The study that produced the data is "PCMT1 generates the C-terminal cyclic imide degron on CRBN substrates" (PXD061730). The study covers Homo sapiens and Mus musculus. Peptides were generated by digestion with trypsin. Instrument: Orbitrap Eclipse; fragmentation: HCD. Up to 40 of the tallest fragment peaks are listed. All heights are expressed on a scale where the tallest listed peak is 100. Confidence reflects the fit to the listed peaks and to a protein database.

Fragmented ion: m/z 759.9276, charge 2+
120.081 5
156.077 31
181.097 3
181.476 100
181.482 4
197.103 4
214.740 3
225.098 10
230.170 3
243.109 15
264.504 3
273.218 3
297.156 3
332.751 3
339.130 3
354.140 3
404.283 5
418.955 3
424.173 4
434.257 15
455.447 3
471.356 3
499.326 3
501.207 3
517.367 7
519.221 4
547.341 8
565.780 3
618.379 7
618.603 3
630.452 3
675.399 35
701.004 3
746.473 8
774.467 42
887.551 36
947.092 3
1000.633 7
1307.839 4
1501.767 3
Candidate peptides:
1. (+304.21)-ELAGVLIFESH: 0.99
Mods: a TMTpro tag on the N-terminus | Molecular formula: C64[13C]7H112N14[15N]2O20 | Precursor mass error: -0.5 ppm | Matched intensity: 56% | Cleavages seen: 9 of 10 | Precursor neutral mass: 1517.841 Da | Peptide ends: one end was not made by the enzyme | Order not shown by the fragments: F8-E9
Interpreted peaks:
m/z 120.081: Imm-F
m/z 156.077: y1
m/z 225.098: y2-H2O
m/z 243.109: y2
m/z 354.140: y3-H2O
m/z 434.257: b1
m/z 501.207: y4-H2O
m/z 519.221: y4
m/z 547.341: b2
m/z 618.379: b3
m/z 675.399: b4
m/z 746.473: a5
m/z 774.467: b5
m/z 887.551: b6
m/z 1000.633: b7